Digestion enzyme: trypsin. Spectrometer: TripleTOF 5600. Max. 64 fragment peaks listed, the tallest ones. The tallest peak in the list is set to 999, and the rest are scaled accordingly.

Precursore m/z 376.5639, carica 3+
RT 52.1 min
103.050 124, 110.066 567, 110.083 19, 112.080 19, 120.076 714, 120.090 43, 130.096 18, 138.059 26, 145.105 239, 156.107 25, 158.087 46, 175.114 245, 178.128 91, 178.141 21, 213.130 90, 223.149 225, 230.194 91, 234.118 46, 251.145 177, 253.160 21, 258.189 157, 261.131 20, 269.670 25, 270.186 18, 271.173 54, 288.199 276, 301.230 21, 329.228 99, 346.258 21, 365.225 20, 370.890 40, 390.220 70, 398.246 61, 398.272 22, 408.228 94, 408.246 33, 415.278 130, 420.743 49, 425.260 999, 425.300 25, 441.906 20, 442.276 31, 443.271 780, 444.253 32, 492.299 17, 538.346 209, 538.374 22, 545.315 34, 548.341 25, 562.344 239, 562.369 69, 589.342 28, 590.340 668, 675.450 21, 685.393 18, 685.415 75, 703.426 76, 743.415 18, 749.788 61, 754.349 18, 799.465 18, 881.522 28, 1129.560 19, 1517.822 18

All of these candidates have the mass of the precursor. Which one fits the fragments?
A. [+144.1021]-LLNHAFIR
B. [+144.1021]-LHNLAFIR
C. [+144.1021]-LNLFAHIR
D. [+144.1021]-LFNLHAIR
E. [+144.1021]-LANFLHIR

E = [+144.1021]-LANFLHIR. A count of matched b and y ions gives 3 for A, 3 for B, 5 for C, 3 for D and 11 for E.

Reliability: 99%
Marked peaks: 288.20 (y_2) | 425.26 (y_3) | 538.35 (y_4) | 685.42 (y_5) | 799.47 (y_6) | 258.19 (b_1) | 329.23 (b_2) | 443.27 (b_3) | 590.34 (b_4) | 703.43 (b_5) | 420.74 (b_6^2) | 271.17 (y_2-NH3) | 408.23 (y_3-NH3) | 301.23 (a_2) | 415.28 (a_3) | 562.34 (a_4) | 370.89 (precursor-NH3^3)